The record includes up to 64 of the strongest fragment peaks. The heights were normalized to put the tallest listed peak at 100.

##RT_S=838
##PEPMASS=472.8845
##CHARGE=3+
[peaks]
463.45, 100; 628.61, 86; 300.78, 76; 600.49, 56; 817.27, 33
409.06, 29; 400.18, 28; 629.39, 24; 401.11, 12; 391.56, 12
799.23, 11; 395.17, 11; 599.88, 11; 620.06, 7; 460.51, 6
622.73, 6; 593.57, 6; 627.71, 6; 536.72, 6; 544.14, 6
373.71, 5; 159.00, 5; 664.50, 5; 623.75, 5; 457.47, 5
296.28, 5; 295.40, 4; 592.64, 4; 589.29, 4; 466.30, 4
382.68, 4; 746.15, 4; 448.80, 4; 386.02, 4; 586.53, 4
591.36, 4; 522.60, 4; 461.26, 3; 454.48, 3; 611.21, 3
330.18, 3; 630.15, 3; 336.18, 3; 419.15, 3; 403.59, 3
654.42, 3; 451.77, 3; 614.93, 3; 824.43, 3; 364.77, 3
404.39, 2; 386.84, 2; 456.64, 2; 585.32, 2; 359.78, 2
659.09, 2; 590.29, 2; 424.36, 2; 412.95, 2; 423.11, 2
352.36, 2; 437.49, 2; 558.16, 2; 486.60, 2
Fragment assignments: y5 at 600.49; y5²⁺ at 300.78; b4 at 544.14; b5 at 659.09; b6 at 746.15; b7 at 817.27; b7²⁺ at 409.06; b7-H2O at 799.23; b7-H2O²⁺ at 400.18
Call: DYHQDSAPELNK
Assignment confidence: almost certain
Share of listed intensity explained: 36%
Cleavages seen: 4 of 11
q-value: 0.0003
Protein match: AAA family ATPase (FXB42_07690, A0A5D0WNM0)
Residues: 637-648
Organism: Acetobacterium wieringae
Observed mass: 1415.632 Da

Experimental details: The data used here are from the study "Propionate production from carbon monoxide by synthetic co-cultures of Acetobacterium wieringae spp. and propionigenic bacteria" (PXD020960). Organisms in this study: Acetobacterium wieringae and Anaerotignum neopropionicum DSM 3847. Digested with trypsin. How were the spectra acquired? On LTQ Orbitrap, using CID. Fragment m/z values are accurate only to about 0.5.